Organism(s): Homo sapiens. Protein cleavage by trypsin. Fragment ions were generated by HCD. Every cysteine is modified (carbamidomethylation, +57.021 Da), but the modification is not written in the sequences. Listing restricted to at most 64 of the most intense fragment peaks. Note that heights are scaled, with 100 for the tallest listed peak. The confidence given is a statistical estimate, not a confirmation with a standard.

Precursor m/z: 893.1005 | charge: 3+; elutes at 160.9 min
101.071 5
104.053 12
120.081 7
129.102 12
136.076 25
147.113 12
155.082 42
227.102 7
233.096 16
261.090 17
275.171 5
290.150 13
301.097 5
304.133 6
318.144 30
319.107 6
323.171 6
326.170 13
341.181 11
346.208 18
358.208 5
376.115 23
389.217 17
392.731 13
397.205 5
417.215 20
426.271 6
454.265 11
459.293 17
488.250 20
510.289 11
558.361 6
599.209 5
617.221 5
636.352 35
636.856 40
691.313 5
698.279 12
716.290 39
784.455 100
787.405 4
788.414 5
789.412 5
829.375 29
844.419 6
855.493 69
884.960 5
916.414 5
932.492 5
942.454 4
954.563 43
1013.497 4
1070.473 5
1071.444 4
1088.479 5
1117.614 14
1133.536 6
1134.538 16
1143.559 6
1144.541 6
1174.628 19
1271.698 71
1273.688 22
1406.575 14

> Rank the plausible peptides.
MEDPGSVLSTACGTPGYVAPEVLAQK (high)

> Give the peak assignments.
147.113: y1+; 275.171: y2+; 346.208: y3+; 459.293: y4+; 558.361: y5+; 784.455: y7+; 392.731: y7++; 855.493: y8+; 954.563: y9+; 1117.614: y10+; 1271.698: y12+; 636.352: y12++; 261.090: b2+; 376.115: b3+; 617.221: b6+; 716.290: b7+; 829.375: b8+; 916.414: b9+; 129.102: y1-H2O+; 599.209: b6-H2O+; 698.279: b7-H2O+; 1070.473: b11-H2O+; 233.096: a2+; 155.082: int. PG; 227.102: int. PE; 301.097: int. CGT-H2O; 318.144: int. PGY; 319.107: int. CGT; 326.170: int. PEV; 341.181: int. PGSV; 397.205: int. VAPE; 417.215: int. PGYV; 454.265: int. PGSVL; 488.250: int. PGYVA; 510.289: int. PEVLA; 101.071: Imm-Q; 104.053: Imm-M; 136.076: Imm-Y; 636.856: y12++ 13C

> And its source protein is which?
Calcium/calmodulin-dependent protein kinase type 1 (CAMK1, Q14012), residues 168 to 193.

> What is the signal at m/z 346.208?
m/z: 346.208 | Ion: y3+ | Description: the last 3 residues (AQK), charge 1+

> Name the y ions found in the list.
y1, y2, y3, y4, y5, y7, y8, y9, y10 and y12.

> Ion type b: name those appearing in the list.
b2, b3, b6, b7, b8 and b9.